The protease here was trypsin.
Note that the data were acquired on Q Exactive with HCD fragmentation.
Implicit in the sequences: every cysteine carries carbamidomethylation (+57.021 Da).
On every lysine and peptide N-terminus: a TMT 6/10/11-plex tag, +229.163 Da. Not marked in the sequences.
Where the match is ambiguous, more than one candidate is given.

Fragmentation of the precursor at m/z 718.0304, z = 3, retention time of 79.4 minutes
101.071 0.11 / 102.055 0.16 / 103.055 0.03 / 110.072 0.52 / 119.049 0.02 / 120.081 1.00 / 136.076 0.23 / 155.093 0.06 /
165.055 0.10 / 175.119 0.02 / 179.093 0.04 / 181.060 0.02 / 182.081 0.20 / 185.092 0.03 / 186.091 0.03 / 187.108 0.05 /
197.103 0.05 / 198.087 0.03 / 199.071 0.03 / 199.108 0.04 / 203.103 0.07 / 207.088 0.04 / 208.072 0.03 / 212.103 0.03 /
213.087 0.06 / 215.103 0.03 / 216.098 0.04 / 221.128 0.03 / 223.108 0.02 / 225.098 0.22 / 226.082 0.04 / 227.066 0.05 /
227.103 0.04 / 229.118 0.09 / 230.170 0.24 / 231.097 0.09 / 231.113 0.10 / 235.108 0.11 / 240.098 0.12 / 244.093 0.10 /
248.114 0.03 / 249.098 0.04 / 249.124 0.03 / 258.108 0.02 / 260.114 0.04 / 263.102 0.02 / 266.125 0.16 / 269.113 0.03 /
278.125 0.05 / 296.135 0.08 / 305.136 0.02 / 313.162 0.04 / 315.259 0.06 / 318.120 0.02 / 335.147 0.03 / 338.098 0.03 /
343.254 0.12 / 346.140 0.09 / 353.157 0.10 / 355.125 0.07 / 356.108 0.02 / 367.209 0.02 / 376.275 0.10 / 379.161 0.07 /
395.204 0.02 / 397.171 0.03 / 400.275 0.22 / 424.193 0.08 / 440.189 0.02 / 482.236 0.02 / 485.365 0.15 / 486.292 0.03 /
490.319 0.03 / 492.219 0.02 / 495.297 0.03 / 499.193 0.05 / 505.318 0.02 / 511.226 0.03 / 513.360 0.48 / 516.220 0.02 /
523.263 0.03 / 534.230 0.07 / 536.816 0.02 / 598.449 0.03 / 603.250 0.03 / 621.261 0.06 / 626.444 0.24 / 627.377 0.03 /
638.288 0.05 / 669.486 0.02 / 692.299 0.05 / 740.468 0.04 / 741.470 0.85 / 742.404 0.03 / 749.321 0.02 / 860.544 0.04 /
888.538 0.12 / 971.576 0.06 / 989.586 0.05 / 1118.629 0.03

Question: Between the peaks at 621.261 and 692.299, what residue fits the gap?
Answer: Spacing 71.038 -> alanine (A), residue mass 71.037.

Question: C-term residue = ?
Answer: Tyrosine [Y].

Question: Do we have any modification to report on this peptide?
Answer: No, none to report.

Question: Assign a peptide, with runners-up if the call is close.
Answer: LGILDFTEQDVASHQSY
Match probability: 99%

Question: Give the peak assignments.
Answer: y(1) (182.081), y(2) (269.113), y(3) (397.171), y(4) (534.230), y(5) (621.261), y(6) (692.299), b(1) (343.254), b(2) (400.275), b(3) (513.360), b(4) (626.444), b(5) (741.470), b(6) (888.538), b(7) (989.586), b(8) (1118.629), y(3)-H2O (379.161), y(4)-H2O (516.220), y(5)-H2O (603.250), b(7)-H2O (971.576), a(1) (315.259), a(3) (485.365), a(4) (598.449), a(6) (860.544), internal-DV-CO (187.108), internal-SH-CO (197.103), internal-QS-H2O (198.087), internal-TE-CO (203.103), internal-SH-H2O (207.088), internal-TE-H2O (213.087), internal-DV (215.103), internal-QS (216.098), internal-FT-CO (221.128), internal-SH (225.098), internal-LD (229.118), internal-TE (231.097), internal-FT-H2O (231.113), internal-DF-CO (235.108), internal-EQ-H2O (240.098), internal-QD (244.093), internal-FT (249.124), internal-EQ (258.108), internal-DF (263.102), internal-HQ (266.125), internal-ASH-H2O (278.125), internal-ASH (296.135), internal-SHQ-H2O (335.147), internal-SHQ (353.157), internal-VASH (395.204), internal-ASHQ (424.193), internal-SHQS (440.189), immonium Q (101.071), immonium E (102.055), immonium H (110.072), immonium F (120.081), immonium Y (136.076), cleaved tag (230.170)